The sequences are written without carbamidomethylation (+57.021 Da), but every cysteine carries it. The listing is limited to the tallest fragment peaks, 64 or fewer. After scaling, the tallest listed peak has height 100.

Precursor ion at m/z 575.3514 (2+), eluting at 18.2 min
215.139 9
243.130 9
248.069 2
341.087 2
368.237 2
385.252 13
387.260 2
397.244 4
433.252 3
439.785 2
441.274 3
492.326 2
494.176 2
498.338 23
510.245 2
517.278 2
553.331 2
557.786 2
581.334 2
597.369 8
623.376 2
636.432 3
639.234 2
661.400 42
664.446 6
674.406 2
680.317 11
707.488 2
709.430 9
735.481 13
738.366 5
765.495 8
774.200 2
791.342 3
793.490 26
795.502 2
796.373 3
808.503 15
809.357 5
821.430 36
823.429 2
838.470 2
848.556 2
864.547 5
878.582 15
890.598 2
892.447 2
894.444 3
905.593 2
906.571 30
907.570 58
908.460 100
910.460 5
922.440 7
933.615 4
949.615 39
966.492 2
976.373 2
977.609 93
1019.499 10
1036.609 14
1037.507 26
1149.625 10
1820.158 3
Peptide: IEVVRPVIAPG (confident)
Modifications: none
Precursor error: -3.0 ppm
Intensity explained: 47%
Bonds covered: 8 of 10
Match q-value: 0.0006
Residues the ladder does not order: P6-V7, P10-G11
Identified fragments: y(6) = 553.331, y(7) = 709.430, y(8) = 808.503, y(9) = 907.570, y(10) = 1036.609, b(2) = 243.130, b(4) = 441.274, b(5) = 597.369, b(7) = 793.490, b(7)^2+ = 397.244, b(8) = 906.571, b(9) = 977.609, a(2) = 215.139, a(7) = 765.495, a(8) = 878.582, a(9) = 949.615

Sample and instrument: The peptides result from digestion with trypsin. Measured on timsTOF Pro.